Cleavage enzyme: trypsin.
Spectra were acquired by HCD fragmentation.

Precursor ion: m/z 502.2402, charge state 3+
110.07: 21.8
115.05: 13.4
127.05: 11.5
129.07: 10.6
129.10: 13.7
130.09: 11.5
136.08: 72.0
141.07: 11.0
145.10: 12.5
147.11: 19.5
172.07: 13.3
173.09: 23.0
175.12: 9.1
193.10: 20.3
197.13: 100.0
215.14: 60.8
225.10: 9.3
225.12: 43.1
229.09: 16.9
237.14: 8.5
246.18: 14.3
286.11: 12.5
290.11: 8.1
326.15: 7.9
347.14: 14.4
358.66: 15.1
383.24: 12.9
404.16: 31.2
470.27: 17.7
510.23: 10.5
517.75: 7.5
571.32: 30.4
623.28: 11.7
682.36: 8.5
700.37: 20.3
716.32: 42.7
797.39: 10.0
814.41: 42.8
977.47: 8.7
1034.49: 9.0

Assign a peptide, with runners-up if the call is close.
ELGGNGYNETSHVK
Chance of being right: 0.99

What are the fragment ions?
110.07: immonium H
115.05: int(GG)
129.10: y1-H2O
130.09: y1-NH3
136.08: immonium Y
147.11: y1
172.07: int(GN)
215.14: a2
225.10: int(SH)
225.12: b2-H2O
229.09: int(GGN)
237.14: int(HV)
246.18: y2
286.11: int(GGNG)
326.15: int(TSH)
383.24: y3
470.27: y4
510.23: b6-H2O
517.75: y9^2
571.32: y5
623.28: y12-NH3^2
682.36: y6-H2O
700.37: y6
797.39: y7-NH3
814.41: y7
977.47: y8
1034.49: y9

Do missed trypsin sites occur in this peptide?
It has none.

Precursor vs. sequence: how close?
That is an error of +2.2 ppm, since the calculated m/z is 502.2391.

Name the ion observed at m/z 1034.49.
The peak at m/z 1034.49 is assigned to y9, which represents the last 9 residues (GYNETSHVK), charge 1+.